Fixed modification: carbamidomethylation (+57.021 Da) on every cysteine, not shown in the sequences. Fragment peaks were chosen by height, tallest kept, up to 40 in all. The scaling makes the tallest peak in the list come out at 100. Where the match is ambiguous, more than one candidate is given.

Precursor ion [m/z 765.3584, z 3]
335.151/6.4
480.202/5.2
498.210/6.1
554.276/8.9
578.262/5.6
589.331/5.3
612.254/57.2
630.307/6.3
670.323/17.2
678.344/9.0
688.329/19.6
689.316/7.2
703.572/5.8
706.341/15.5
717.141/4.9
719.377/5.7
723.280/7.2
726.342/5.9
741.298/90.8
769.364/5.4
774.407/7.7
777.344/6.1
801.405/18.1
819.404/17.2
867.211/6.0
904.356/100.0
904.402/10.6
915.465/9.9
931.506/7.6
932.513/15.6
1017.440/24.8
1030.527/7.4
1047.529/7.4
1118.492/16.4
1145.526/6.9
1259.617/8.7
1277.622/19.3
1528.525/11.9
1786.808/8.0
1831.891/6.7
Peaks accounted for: 335.151: y2 +CR | 498.210: y3 +Y | 612.254: y4 +N | 741.298: y5 +E | 904.356: y6 +Y | 1017.440: y7 +L | 1118.492: y8 +T | 706.341: b6 | 932.513: b8 +LL | 1047.529: b9 +D | 1277.622: b11 +ET | 480.202: y3-H2O | 723.280: y5-H2O | 1786.808: y14-NH3 | 688.329: b6-H2O | 689.316: b6-NH3 | 801.405: b7-H2O | 915.465: b8-NH3 | 1259.617: b11-H2O | 678.344: a6
Potential peptides:
1. ITEFNTLLDETLYENYCR [very strong, 99%]
Modified residues: only the fixed ones | Chemical formula: C101H152N24O35S | Mass error: -1.7 ppm | Matched intensity: 74% | Bond coverage: 10 of 17 | Stretches of unproven order: I1-T6, C17-R18

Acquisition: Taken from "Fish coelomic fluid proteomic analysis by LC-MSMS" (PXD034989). Protease: trypsin. The experiment used timsTOF Pro as its mass spectrometer.